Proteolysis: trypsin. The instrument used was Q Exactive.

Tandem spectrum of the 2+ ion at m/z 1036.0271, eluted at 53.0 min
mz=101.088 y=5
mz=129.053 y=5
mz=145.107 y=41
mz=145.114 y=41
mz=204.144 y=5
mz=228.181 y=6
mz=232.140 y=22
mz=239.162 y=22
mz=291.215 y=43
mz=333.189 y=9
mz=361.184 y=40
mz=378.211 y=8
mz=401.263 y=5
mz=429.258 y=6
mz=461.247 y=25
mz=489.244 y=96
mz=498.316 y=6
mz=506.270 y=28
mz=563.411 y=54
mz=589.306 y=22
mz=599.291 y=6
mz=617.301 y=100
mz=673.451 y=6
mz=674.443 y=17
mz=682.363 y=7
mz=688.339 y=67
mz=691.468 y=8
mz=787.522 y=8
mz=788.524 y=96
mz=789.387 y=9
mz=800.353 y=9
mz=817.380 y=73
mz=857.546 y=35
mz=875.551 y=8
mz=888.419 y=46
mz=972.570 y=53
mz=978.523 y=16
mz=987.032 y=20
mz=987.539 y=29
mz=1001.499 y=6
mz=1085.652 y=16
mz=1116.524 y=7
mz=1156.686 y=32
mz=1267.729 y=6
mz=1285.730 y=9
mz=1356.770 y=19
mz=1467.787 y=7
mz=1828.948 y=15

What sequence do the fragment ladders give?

A neutral mass of 2070.040 Da follows from the precursor at m/z 1036.0271 with charge 2+.

y series | from C-terminus | start H2O + H+ (19.018):
y1 291.215: +272.197 = K(+144.10)
y2 563.411: +272.196 = K(+144.10)
y3 691.468: +128.057 = Q
y4 788.524: +97.056 = P
Between the last y ion and the whole peptide (MH+): 1282.52 = residues left unassigned

Stepping through the b ions from the N-terminus, beginning from a proton (1.007):
b1 232.140: +231.133 = S with the terminal +144.10
b2 361.184: +129.044 = E
b3 489.244: +128.060 = Q
b4 617.301: +128.057 = Q
b5 688.339: +71.038 = A
b6 817.380: +129.041 = E
b7 888.419: +71.039 = A
b8 1001.499: +113.080 = L/I
b9 1116.524: +115.025 = D

b 1116.524 plus y 788.524 differs from the neutral mass plus two protons by 167.01 = S(+79.97)

The matched peptide reads (+144.10)-SEQQAEALDS(+79.97)PQK(+144.10)K(+144.10) and has a calculated mass of 2070.036 Da. These steps cannot tell L from I.

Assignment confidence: firm
Assigned peaks: 291.215 -> y1; 563.411 -> y2; 691.468 -> y3; 788.524 -> y4; 232.140 -> b1; 361.184 -> b2; 489.244 -> b3; 617.301 -> b4; 688.339 -> b5; 817.380 -> b6; 888.419 -> b7; 1001.499 -> b8; 1116.524 -> b9; 674.443 -> y3-NH3; 857.546 -> y5-H3PO4; 972.570 -> y6-H3PO4; 1085.652 -> y7-H3PO4; 1156.686 -> y8-H3PO4; 1285.730 -> y9-H3PO4; 1356.770 -> y10-H3PO4; 599.291 -> b4-H2O; 800.353 -> b6-NH3; 204.144 -> a1; 333.189 -> a2; 461.247 -> a3; 589.306 -> a4; 789.387 -> a6; 987.032 -> prec-H3PO4++; 401.263 -> internal QK(+144.10); 498.316 -> internal PQK(+144.10); 987.539 -> prec-H3PO4++ 13C